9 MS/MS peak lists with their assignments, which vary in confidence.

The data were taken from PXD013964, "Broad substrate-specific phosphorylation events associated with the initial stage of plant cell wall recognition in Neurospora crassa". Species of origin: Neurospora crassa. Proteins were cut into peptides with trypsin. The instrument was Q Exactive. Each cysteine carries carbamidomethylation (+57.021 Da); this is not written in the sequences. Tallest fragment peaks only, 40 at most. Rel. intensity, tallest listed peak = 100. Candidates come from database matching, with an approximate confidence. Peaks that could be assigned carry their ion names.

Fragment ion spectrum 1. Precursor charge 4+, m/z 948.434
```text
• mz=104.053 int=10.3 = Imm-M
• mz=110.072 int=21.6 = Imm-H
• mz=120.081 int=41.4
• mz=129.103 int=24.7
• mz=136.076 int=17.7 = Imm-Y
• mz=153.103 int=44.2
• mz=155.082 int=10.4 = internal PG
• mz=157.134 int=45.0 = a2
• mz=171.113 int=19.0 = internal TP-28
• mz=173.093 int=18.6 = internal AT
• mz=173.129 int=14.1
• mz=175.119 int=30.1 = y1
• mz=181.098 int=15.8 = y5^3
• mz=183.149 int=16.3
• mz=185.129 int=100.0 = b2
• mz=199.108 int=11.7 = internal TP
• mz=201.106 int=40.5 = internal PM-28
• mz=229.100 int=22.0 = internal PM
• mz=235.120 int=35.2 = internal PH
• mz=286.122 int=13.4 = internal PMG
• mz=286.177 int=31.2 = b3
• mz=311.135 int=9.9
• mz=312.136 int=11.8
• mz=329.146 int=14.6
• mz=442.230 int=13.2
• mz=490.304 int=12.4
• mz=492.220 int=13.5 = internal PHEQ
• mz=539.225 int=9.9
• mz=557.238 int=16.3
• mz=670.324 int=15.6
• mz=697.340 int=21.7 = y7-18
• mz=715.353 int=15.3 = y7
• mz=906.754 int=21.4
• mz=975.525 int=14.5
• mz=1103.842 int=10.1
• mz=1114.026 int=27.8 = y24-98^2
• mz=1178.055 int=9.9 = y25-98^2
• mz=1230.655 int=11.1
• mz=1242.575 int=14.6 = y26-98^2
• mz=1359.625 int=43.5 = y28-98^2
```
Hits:
1) LATPMGSTTIPHEQPAGRPGAQGYSASGAS[+79.9663]DSSAAHSR at M+2 (20%)
2) LATPMGSTTIPHEQPAGRPGAQGYSAS[+79.9663]GASDSSAAHSR at M+2 (10%)
3) LATPMGSTTIPHEQPAGRPGAQGYS[+79.9663]ASGASDSSAAHSR at M+2 (10%)
4) LATPMGSTTIPHEQPAGRPGAQGYSASGASDSS[+79.9663]AAHSR at M+2 (5%)
The doubt is over which residue is modified.
Precursor neutral mass: 3789.707 Da (M+2 peak)

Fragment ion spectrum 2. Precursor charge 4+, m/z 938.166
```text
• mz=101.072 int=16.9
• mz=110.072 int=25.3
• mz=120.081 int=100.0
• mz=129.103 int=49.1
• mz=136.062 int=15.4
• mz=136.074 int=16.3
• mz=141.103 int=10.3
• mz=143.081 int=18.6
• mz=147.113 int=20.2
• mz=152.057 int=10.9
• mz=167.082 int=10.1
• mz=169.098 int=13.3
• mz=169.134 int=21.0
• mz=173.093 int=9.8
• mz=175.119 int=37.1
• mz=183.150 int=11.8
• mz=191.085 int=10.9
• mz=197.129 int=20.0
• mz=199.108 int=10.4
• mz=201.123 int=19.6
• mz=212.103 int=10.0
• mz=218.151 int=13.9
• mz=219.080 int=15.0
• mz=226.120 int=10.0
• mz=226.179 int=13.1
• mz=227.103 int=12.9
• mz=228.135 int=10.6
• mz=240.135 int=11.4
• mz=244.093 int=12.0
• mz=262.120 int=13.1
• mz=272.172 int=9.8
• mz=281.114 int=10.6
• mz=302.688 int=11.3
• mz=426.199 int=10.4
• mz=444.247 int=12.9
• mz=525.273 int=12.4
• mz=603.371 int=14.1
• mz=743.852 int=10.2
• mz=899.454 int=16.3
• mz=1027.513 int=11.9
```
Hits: unknown
Precursor neutral mass: 3748.635 Da

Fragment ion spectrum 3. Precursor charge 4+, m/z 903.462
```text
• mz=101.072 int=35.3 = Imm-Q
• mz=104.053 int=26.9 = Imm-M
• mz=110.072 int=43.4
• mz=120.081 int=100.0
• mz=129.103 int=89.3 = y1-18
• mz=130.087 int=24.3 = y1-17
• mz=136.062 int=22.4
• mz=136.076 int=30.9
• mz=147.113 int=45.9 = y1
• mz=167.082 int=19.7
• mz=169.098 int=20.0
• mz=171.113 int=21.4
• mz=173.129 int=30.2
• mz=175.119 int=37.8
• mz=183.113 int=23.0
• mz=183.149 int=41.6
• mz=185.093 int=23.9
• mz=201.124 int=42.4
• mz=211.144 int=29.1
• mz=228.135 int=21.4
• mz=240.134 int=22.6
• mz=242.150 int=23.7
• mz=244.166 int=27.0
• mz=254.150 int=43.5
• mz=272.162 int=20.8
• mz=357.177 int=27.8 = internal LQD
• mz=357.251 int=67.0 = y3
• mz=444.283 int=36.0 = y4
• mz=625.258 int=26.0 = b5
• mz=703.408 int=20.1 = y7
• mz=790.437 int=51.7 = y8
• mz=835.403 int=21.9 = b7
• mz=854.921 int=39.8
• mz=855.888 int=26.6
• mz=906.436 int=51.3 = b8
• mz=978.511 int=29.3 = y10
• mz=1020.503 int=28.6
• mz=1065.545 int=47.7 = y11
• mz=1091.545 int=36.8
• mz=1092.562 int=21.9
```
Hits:
1) KSS[+79.9663]LEPLAPSMVQQLQDLQGLSLSSTSSATSPLK at M+2 (55%)
2) KS[+79.9663]SLEPLAPSMVQQLQDLQGLSLSSTSSATSPLK at M+2 (35%)
The doubt is over which residue is modified.
Precursor neutral mass: 3609.819 Da (M+2 peak)

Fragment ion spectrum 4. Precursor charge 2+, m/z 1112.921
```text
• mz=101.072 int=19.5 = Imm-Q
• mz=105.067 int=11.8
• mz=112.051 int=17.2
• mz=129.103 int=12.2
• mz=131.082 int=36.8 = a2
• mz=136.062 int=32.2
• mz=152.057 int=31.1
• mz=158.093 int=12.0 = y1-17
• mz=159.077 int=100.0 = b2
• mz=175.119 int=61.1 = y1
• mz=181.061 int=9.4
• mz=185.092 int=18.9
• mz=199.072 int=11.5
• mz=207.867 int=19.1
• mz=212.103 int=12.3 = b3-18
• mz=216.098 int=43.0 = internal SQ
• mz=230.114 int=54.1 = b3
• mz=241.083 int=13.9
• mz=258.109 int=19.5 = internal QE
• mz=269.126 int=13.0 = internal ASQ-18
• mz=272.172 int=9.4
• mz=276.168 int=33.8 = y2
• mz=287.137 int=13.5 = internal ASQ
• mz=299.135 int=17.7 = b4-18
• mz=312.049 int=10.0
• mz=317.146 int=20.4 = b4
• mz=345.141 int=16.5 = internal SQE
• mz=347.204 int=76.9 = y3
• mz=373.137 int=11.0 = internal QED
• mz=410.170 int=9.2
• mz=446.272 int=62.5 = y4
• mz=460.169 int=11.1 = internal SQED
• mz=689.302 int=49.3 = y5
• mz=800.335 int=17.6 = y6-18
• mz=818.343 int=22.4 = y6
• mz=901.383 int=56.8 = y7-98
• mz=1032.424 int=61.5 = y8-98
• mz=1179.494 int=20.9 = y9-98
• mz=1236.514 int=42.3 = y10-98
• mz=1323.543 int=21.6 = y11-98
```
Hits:
1) SAASQEDNSGFMT[+79.9663]EY[+79.9663]VATR at M+1 (99%)
Precursor neutral mass: 2223.827 Da (M+1 peak) | Residues the ladder does not order: S1-A2, Q5-T13

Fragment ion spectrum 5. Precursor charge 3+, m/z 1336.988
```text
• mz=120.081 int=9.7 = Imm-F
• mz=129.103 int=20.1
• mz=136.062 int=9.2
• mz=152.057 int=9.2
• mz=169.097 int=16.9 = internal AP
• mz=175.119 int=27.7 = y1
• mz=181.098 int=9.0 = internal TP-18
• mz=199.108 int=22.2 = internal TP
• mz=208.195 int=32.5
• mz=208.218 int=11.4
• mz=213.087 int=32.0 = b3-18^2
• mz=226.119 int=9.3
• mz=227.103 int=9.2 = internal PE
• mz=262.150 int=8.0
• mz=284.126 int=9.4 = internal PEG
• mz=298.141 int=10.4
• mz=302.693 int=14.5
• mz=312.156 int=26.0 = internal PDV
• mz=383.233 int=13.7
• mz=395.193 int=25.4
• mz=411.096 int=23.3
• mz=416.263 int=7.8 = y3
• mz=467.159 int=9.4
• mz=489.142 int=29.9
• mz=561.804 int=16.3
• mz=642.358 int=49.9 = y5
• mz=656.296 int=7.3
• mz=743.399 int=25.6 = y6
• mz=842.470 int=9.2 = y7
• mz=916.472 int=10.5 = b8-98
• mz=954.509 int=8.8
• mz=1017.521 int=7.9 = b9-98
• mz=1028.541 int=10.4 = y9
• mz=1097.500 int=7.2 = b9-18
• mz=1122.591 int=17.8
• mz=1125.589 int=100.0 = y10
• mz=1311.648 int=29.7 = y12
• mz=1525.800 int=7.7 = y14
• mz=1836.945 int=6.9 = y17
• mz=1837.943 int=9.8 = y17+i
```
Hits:
1) FKS[+79.9663]TVEEITPEGTTSTPTIAPDVTLGEPGEVTPEQLR at M+2 (40%)
2) FKST[+79.9663]VEEITPEGTTSTPTIAPDVTLGEPGEVTPEQLR at M+2 (25%)
3) FKSTVEEIT[+79.9663]PEGTTSTPTIAPDVTLGEPGEVTPEQLR at M+2 (15%)
The doubt is over which residue is modified.
Precursor neutral mass: 4007.942 Da (M+2 peak)

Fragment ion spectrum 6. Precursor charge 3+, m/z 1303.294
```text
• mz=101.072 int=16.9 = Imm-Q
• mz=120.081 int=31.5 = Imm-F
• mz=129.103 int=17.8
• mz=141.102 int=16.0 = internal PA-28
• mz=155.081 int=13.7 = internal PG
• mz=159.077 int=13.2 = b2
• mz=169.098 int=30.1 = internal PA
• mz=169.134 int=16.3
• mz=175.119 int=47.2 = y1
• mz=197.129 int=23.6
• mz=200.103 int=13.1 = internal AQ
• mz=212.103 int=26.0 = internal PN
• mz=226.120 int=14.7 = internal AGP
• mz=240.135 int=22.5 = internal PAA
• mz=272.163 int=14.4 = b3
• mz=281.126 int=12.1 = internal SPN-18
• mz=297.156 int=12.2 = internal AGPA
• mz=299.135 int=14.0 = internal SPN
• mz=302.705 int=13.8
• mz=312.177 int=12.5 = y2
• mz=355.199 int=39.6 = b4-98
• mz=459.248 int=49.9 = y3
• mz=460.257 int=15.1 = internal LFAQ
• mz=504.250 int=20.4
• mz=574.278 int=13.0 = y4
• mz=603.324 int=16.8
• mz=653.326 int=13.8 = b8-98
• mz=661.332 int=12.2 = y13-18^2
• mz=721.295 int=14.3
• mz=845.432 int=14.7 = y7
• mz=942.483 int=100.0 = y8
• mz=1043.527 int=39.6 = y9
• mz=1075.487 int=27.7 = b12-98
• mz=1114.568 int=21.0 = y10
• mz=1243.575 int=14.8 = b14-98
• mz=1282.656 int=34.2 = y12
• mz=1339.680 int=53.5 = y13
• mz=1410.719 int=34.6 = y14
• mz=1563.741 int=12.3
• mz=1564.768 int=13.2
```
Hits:
1) TGLT[+79.9663]PGGSGSMFPAPSPNSTLFAQLAGPAATPGTIDFHR at M+1 (35%)
2) TGLTPGGSGSMFPAPS[+79.9663]PNSTLFAQLAGPAATPGTIDFHR at M+1 (20%)
3) TGLTPGGSGS[+79.9663]MFPAPSPNSTLFAQLAGPAATPGTIDFHR at M+1 (10%)
4) TGLTPGGS[+79.9663]GSMFPAPSPNSTLFAQLAGPAATPGTIDFHR at M+1 (10%)
The doubt is over which residue is modified.
Precursor neutral mass: 3906.860 Da (M+1 peak)

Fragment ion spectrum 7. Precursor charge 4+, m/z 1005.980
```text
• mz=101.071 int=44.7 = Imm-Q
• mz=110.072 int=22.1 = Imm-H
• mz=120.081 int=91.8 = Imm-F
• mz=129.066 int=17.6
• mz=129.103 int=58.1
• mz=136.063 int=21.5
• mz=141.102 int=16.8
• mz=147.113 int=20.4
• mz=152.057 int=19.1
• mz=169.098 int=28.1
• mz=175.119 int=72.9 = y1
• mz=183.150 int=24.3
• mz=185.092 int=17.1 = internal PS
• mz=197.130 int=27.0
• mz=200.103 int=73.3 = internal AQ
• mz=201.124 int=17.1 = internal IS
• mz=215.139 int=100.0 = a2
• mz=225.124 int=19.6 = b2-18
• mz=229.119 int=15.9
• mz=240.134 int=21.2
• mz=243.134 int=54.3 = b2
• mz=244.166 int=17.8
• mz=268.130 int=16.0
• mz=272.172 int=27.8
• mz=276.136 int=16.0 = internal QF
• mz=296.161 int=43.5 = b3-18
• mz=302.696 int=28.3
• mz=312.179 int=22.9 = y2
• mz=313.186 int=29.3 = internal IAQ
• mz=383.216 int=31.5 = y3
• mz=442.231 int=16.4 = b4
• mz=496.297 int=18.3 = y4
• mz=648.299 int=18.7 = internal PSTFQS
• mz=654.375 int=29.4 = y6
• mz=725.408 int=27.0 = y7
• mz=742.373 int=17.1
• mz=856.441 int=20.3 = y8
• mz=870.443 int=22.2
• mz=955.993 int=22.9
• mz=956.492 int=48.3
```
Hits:
1) EIAQPTGDKTAAQFSVS[+79.9663]PSTFQSPISSSSFMASALAHR at M+1 (15%)
2) EIAQPTGDKTAAQFSVSPSTFQS[+79.9663]PISSSSFMASALAHR at M+1 (10%)
The doubt is over which residue is modified.
Precursor neutral mass: 4019.891 Da (M+1 peak)

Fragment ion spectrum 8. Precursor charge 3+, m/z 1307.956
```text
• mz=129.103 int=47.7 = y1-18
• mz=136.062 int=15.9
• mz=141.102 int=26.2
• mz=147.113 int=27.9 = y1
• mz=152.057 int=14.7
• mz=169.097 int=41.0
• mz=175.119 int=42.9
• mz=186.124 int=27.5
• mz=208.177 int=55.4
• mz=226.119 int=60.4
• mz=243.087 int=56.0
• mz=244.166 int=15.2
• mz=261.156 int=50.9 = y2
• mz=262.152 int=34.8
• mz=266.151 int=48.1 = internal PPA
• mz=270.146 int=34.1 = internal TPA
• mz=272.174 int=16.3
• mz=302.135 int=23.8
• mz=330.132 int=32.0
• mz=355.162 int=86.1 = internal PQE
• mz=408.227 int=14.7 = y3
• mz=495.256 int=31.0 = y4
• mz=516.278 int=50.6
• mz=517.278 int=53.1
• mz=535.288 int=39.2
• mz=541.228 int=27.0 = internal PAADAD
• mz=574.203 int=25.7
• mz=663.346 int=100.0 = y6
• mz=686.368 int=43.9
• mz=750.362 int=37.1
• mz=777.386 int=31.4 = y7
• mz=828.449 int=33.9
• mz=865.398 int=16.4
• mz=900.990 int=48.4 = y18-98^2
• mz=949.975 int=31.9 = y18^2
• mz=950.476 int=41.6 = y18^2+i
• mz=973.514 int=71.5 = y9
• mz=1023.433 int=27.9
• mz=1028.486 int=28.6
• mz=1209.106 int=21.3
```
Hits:
1) SNQNLNAGVTPAADADQPQEPPAPAT[+79.9663]PITPVNPASFNK at M+2 (20%)
2) SNQNLNAGVTPAADADQPQEPPAPATPIT[+79.9663]PVNPASFNK at M+2 (15%)
3) SN[+0.9840]QNLNAGVTPAADADQPQEPPAPATPIT[+79.9663]PVNPASFNK at M+1 (10%)
4) SNQN[+0.9840]LNAGVTPAADADQPQEPPAPATPIT[+79.9663]PVNPASFNK at M+1 (5%)
Precursor neutral mass: 3920.846 Da (M+2 peak)

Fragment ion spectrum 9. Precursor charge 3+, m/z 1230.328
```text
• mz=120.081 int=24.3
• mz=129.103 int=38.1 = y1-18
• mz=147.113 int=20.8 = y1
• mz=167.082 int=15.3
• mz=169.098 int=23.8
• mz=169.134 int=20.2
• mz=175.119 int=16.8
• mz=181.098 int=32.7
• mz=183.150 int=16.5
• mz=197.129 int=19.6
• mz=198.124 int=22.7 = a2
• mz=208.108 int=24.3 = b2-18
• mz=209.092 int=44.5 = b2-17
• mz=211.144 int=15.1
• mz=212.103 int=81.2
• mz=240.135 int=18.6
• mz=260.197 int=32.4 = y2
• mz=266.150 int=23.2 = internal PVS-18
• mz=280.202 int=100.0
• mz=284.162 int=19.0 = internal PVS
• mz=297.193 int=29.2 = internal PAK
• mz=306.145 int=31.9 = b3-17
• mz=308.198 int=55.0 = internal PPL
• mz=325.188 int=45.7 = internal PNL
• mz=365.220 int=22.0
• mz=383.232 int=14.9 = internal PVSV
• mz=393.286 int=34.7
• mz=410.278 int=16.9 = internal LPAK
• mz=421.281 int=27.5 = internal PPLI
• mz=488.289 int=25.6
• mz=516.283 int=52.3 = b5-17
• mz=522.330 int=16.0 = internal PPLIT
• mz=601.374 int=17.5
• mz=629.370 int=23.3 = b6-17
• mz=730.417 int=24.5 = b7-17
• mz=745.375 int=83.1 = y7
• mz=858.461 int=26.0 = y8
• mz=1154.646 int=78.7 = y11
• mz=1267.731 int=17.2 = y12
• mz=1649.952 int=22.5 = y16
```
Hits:
1) QPPPLITSLQSAGLET[+79.9663]PNLPVSVLPAKLPSEGDLK at M+2 (35%)
2) QPPPLITSLQS[+79.9663]AGLETPNLPVSVLPAKLPSEGDLK at M+2 (10%)
3) QPPPLITS[+79.9663]LQSAGLETPNLPVSVLPAKLPSEGDLK at M+2 (10%)
The doubt is over which residue is modified.
Precursor neutral mass: 3687.962 Da (M+2 peak)